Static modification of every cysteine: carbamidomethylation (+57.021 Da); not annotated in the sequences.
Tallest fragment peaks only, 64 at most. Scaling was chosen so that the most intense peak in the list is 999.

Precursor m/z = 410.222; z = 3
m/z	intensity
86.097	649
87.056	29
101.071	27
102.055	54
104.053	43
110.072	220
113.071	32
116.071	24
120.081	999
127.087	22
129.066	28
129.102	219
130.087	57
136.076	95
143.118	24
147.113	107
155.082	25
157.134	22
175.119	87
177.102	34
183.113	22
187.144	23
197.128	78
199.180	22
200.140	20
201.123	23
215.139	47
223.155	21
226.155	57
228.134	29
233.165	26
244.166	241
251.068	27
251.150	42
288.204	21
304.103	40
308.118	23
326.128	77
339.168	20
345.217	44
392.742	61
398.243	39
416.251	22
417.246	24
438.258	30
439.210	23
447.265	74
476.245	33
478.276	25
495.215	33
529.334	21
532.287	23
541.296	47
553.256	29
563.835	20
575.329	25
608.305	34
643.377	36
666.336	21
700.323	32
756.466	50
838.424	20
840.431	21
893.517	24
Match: FGMHLNIATPK [almost certain, 99%]
Modifications: none | Elemental formula: C56H89N15O14S | Monoisotopic mass: 1227.6434 Da | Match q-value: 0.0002 | Measured neutral mass: 1227.644 Da | Stretches of unproven order: G2-M3
Labelled peaks: 147.113: y1 | 244.166: y2 | 345.217: y3 | 416.251: y4 | 529.334: y5 | 643.377: y6 | 756.466: y7 | 893.517: y8 | 447.265: y8++ | 541.296: y10++ | 700.323: b6 | 129.102: y1-H2O | 130.087: y1-NH3 | 226.155: y2-H2O | 398.243: y4-H2O | 438.258: y8-H2O++ | 532.287: y10-H2O++ | 177.102: a2 | 200.140: int. LN-CO | 223.155: int. HL-CO | 228.134: int. LN | 251.150: int. HL | 326.128: int. GMH | 439.210: int. GMHL | 478.276: int. HLNI | 86.097: immonium L/I | 87.056: immonium N | 104.053: immonium M | 110.072: immonium H | 120.081: immonium F

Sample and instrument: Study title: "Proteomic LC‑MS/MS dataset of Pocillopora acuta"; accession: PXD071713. Taxon: Pocillopora acuta. The sample: material: whole larvae (pool of 10); time: planula larva. Protease used: trypsin. Note that the data were acquired on Q Exactive HF with HCD fragmentation.